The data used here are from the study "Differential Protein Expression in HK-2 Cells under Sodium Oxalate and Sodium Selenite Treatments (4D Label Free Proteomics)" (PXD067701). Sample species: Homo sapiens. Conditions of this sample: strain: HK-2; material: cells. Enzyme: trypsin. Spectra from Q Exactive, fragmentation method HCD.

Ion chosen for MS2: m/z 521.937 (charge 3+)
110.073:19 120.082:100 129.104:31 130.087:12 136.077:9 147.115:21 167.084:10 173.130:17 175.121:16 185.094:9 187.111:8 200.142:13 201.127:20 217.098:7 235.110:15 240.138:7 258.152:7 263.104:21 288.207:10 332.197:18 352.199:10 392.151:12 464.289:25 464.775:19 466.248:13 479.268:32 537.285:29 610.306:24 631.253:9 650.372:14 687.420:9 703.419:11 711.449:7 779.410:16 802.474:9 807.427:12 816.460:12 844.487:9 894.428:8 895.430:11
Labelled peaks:
y1 +K 147.115
y3 +GQ 332.197
y4 +F 479.268
y4++ 240.138
y5 +M 610.306
b3 +ITH 352.199
b7 807.427
y1-H2O 129.104
y1-NH3 130.087
y2-NH3 258.152
int THLN 466.248
imm(H) 110.073
imm(F) 120.082
Call: ITHLNNNFMFGQK
ID confidence: probable, 90%
Modified residues: none; Intensity explained: 46%; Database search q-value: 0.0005; Source protein: Heterogeneous nuclear ribonucleoprotein L (HNRNPL, P14866); Residues: 436-448; Protein's organism: Homo sapiens; Neutral mass: 1562.789 Da; Order taken from the database: I1-H3, L4-N7, G11-Q12